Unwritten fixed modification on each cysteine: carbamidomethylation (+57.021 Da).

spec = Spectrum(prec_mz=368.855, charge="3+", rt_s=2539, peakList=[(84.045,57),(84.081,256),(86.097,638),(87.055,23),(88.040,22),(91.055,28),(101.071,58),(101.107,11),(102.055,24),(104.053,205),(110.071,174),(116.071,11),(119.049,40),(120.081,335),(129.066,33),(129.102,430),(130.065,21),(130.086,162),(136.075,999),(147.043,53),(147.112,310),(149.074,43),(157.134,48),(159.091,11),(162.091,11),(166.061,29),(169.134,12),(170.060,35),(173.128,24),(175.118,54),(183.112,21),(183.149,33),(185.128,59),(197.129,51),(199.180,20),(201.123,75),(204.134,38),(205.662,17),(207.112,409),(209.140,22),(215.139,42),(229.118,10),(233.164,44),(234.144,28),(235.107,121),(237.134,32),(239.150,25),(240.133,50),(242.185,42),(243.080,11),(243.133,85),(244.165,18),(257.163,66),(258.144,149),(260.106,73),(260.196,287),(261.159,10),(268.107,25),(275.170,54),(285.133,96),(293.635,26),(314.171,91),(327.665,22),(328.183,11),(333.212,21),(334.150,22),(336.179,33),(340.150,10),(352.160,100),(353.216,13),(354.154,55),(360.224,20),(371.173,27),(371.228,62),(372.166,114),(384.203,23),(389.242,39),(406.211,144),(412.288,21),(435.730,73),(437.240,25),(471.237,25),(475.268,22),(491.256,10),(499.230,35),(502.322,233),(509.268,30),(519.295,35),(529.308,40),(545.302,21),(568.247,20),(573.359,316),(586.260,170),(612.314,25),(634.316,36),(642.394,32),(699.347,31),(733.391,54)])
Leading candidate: SFHVDIMQK
How sure: firm, 99%
Chemical formula: C49H77N13O14S
Theoretical neutral mass: 1103.5434 Da
Share of listed intensity explained: 57%
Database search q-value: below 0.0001
Source protein: Tetraspanin (100122622, A0A7M7G7K5)
Location: 137-145
Observed mass: 1103.543 Da
Stretches of unproven order: none
Interpreted peaks:
  86.097 imm L/I
  129.102 y1-H2O+
  207.112 a2+
  120.081 imm F
  147.112 y1+
  84.081 imm K-NH3
  104.053 imm M
  110.071 imm H
  586.260 b5+
  130.086 y1-NH3+
  258.144 y2-NH3+
  406.211 y3+
  235.107 b2+
  372.166 b3+
  352.160 int. HVD
  285.133 int. FH
  201.123 int. DI-CO
  260.106 int. MQ
  435.730 y7++
  257.163 y2-H2O+
  101.071 imm Q
  84.045 imm Q-NH3
  354.154 b3-H2O+
  275.170 y2+
  733.391 y6+
  634.316 y5+
  519.295 y4+
  499.230 int. FHVD
  237.134 int. HV
  699.347 b6+
  509.268 y8++
  293.635 b5++
  471.237 b4+
  384.203 int. FHV
  88.040 imm D
  209.140 int. HV-CO
  568.247 b5-H2O+
  101.107 imm K
  229.118 int. DI

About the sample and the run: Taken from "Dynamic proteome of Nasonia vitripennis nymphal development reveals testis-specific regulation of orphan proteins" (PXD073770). Source species: Nasonia vitripennis. Protein digestion was performed with trypsin. Instrument for these spectra: Q Exactive HF.